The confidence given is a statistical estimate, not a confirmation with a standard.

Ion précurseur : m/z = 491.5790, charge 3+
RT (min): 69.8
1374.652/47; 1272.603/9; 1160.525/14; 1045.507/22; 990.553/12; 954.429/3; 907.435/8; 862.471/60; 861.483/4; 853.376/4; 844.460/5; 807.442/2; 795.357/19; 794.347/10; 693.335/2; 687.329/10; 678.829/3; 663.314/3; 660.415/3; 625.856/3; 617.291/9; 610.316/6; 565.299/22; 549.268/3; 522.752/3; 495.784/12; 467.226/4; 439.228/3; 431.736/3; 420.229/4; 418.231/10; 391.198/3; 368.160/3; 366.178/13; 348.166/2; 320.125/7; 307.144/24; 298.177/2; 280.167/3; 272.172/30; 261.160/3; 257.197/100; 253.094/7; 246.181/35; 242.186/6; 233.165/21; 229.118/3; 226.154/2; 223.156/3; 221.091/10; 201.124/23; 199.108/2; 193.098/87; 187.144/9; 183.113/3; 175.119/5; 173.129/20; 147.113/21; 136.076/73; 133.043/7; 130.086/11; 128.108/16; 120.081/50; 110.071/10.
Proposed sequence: VTLDHIMNELC[Carbamidomethyl]K [0.99]
Mods: carbamidomethylation on C11
Molecular formula: C62H105N17O20S2
Monoisotopic mass: 1471.7163 Da
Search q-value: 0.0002
Precursor neutral mass: 1471.715 Da
Order not fixed by the main ion series: L3-D4
Marked peaks: 147.113 y(1) | 307.144 y(2) | 420.229 y(3) | 549.268 y(4) | 663.314 y(5) | 794.347 y(6) | 907.435 y(7) | 522.752 y(8) 2+ | 1272.603 y(10) | 687.329 y(11) 2+ | 201.124 b(2) | 130.086 y(1)-NH3 | 678.829 y(11)-NH3 2+ | 183.113 b(2)-H2O | 173.129 a(2) | 110.071 imm H | 133.043 imm C(cam)

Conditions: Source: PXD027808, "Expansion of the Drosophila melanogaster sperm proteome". Sample species: Drosophila melanogaster. Experimental condition: strain: w1118; material: sperm from seminal vesicles; time: 7 days old; medium: cornmeal medium. Enzyme used for proteolysis: trypsin. Data were collected on Q Exactive.